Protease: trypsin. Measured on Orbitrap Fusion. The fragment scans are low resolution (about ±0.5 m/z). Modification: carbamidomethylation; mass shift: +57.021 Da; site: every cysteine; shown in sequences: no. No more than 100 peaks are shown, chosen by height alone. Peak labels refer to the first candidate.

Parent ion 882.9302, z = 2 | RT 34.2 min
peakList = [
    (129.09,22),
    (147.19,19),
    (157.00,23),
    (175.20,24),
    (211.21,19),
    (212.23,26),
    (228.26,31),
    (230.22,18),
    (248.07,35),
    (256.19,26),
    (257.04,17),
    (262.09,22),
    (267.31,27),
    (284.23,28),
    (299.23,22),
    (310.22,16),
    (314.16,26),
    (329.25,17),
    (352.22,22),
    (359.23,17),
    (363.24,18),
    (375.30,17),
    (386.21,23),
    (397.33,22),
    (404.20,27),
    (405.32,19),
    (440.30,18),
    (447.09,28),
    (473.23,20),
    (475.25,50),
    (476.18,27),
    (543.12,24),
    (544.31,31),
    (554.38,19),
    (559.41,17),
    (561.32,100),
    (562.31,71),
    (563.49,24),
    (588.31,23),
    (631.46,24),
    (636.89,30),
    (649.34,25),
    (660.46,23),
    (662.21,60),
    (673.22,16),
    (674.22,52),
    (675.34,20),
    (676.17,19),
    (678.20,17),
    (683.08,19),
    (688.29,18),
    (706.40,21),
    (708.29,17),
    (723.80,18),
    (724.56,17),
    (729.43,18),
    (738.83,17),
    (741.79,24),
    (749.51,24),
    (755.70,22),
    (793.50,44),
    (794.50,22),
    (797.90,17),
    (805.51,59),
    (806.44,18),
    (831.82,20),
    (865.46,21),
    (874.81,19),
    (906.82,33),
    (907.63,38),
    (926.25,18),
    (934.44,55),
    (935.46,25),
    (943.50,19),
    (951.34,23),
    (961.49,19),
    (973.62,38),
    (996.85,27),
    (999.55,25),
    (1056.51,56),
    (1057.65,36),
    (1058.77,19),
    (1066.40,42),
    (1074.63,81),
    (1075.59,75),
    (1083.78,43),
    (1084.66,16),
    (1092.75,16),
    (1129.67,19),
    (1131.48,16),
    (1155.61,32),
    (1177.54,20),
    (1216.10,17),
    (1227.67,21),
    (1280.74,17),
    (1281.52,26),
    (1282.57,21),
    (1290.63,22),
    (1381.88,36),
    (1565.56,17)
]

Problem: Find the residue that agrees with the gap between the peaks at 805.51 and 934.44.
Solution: The residue matching the gap of 128.93 is glutamate (E), residue mass 129.04.

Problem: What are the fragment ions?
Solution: 147.19 y1 +K | 248.07 y2 +T | 363.24 y3 +D | 561.32 y5 +PT | 674.22 y6 +L | 805.51 y7 +M | 934.44 y8 +E | 1280.74 y11 +SQM | 1381.88 y12 +T | 157.00 b2 +VG | 256.19 b3 +V | 230.22 y2-H2O | 554.38 b6-H2O | 943.50 b9-NH3 | 228.26 a3 | 129.09 a2 or y1-H2O | 544.31 a6 or y5-NH3 | 675.34 y6 isotope | 806.44 y7 isotope | 935.46 y8 isotope

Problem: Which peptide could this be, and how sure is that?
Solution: VGVQTSQMEMLPTDTK
Certainty: secure